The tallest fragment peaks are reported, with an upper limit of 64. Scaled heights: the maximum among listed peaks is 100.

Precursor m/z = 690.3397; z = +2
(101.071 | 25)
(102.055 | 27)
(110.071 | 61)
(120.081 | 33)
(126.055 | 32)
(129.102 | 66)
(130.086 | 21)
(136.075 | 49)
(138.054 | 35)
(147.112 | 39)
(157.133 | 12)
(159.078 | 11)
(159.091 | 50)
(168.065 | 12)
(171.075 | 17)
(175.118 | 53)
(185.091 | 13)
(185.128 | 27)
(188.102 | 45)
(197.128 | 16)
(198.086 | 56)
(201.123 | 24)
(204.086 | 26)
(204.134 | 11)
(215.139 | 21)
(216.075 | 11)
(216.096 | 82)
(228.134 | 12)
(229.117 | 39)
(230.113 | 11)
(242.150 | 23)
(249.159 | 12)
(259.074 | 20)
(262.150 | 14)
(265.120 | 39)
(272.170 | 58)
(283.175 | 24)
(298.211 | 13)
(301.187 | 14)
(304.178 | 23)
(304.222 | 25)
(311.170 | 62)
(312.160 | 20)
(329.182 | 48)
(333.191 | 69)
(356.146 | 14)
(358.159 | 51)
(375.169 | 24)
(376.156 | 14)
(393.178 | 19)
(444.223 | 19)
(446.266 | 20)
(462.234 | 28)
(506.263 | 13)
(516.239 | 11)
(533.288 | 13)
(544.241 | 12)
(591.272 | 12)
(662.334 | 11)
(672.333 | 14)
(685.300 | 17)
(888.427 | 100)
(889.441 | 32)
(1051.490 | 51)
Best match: NTIYPEESLEGK
Conf.: secure, 99%
Chemical formula: C60H94N14O23
Monoisotopic mass: 1378.6616 Da
Precursor mass error: +2.3 ppm
Cleavages seen: 8 of 11
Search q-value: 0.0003
Observed mass: 1378.665 Da
Order not shown by the fragments: N1-T2, P5-E6, L9-E10
Peak identities: 888.427 y8, 216.096 b2, 129.102 y1-H2O, 311.170 b3-H2O, 198.086 b2-H2O, 1051.490 y9, 136.075 immonium Y, 329.182 b3, 188.102 a2, 147.112 y1, 102.055 immonium E, 130.086 y1-NH3, 312.160 b3-NH3, 446.266 y4, 685.300 internal PEESLE, 356.146 internal PEE, 301.187 a3, 533.288 y5, 662.334 y6, 204.134 y2

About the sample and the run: Species in the dataset: Callithrix jacchus and Mus musculus. Conditions of this sample: health: normal; time: adult; extract: postsynaptic density fraction. Cleaved with trypsin. These are HCD spectra acquired on Q Exactive HF-X.